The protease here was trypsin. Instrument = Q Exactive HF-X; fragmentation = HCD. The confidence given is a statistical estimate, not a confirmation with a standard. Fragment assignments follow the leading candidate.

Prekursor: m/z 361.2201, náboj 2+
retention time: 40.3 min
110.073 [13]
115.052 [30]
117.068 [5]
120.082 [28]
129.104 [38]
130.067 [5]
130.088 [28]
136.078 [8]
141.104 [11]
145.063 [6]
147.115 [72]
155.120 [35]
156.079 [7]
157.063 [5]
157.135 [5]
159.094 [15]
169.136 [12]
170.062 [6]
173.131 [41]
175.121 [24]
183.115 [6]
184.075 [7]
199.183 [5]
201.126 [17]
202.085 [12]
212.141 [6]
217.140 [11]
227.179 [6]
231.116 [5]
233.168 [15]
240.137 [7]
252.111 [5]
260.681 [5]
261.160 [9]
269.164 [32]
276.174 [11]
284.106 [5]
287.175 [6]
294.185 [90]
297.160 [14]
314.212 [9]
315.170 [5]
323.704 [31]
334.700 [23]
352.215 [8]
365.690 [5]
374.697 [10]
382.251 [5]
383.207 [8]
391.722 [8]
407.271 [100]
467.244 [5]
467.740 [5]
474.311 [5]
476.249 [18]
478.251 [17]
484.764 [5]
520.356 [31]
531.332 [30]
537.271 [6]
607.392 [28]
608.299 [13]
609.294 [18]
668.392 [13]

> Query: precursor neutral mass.
(m/z − 1.00728) × 2 = 720.426 Da.

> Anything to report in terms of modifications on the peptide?
No modification to report.

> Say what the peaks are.
147.115 y1 +K | 294.185 y2 +F | 407.271 y3 +I | 520.356 y4 +I | 260.681 y4++ | 607.392 y5 +S | 115.052 b2 +GG | 202.085 b3 +S | 315.170 b4 +I | 129.104 y1-H2O | 130.088 y1-NH3 | 276.174 y2-H2O | 323.704 y6-H2O++ | 184.075 b3-H2O | 297.160 b4-H2O | 287.175 a4 | 352.215 precursor-H2O++ | 117.068 int(GS-CO) | 145.063 int(GS) | 173.131 int(SI-CO) | 183.115 int(SI-H2O) | 199.183 int(II-CO) | 201.126 int(SI) | 227.179 int(II) | 233.168 int(IF-CO) | 261.160 int(IF) | 314.212 int(SII) | 120.082 F immonium

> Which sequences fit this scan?
GGSIIFK
P(correct): 99%
Another precursor seems to contribute: LWNHGSVIR (3+, m/z 361.21): 175.121 y1 | 474.311 y4 | 531.332 y5 | 608.299 b5 | 668.392 y6